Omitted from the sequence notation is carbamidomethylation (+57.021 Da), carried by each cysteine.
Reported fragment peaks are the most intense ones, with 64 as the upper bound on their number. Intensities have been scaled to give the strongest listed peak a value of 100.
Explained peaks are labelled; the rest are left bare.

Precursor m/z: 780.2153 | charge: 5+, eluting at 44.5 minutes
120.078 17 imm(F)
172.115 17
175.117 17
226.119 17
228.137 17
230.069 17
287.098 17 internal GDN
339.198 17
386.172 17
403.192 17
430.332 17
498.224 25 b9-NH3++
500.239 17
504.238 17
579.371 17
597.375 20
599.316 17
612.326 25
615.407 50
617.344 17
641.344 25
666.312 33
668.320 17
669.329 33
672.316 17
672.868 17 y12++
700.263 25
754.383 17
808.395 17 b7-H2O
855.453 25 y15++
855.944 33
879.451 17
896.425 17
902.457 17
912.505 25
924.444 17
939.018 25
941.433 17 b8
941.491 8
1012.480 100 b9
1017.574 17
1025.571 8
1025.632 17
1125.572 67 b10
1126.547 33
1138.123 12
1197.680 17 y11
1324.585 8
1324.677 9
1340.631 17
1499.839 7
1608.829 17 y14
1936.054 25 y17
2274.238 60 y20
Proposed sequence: SKFQTAYDALVGDNLPQLILTTYFGDVRPNLDAIK 90%
Mods: none | Theoretical neutral mass: 3896.0360 Da | Explained intensity: 35% | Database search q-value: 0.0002 | Precursor neutral mass: 3896.040 Da | Stretches of unproven order: S1-D8, V11-L15, P16-L18, T22-Y23, G25-K35

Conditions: Conditions of this sample: organism: Schwanniomyces etchellsii; strain: CECT 11406; material: yeast cells. The proteins had been digested by trypsin. Acquired on TripleTOF 6600+.